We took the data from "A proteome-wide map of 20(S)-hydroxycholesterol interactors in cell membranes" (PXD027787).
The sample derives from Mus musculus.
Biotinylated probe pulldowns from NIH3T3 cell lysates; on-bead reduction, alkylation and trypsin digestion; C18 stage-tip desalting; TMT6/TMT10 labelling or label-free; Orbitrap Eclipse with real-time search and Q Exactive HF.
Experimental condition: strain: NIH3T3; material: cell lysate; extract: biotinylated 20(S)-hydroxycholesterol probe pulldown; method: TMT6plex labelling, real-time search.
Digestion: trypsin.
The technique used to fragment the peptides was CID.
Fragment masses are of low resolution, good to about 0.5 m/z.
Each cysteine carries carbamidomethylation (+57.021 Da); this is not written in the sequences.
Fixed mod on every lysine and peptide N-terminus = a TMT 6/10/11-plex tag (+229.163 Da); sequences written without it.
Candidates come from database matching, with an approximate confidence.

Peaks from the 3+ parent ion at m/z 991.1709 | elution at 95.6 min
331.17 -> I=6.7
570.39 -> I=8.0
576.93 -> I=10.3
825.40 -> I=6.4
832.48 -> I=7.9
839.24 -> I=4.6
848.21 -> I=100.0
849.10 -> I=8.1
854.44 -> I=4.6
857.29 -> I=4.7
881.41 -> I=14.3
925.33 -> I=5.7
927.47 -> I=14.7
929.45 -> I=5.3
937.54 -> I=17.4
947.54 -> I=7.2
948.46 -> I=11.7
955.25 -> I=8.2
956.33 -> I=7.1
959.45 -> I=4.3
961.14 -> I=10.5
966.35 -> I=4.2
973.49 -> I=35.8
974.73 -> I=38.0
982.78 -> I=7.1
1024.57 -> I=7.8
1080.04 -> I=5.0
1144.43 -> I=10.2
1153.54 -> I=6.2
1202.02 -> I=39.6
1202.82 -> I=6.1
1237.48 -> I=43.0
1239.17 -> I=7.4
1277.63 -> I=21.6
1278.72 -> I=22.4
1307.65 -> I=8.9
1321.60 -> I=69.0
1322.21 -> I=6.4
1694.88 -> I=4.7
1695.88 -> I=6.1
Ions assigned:
m/z 331.17: y4
m/z 570.39: y7
m/z 576.93: b9(2+)
m/z 825.40: b22(3+)
m/z 848.21: b14(2+)
m/z 881.41: b24(3+)
m/z 925.33: b16(2+)
m/z 927.47: y10
m/z 937.54: b26(3+)
m/z 974.73: b17(2+)
m/z 1024.57: y11
m/z 1080.04: b19(2+)
m/z 1144.43: b20(2+)
m/z 1202.02: b21(2+)
m/z 1237.48: b22(2+)
m/z 1277.63: y14
m/z 1321.60: b24(2+)
m/z 1694.88: b14
m/z 1695.88: b14 isotope
ID: RPTAPSTPDSSRPDPGVPLEDAPAPAGS 90%
Mods: only the fixed ones
Elemental formula: C124[13C]4H204N35[15N]O45
Error: +0.8 ppm
Bond coverage: 11 of 27
Protein: Membralin (Tmem259, Q8CIV2)
Residues: 547-574
Species: Mus musculus
Observed mass: 2970.491 Da
Stretches of unproven order: R1-D9, S10-D14, P15-G16, P23-A24, P25-A26, G27-S28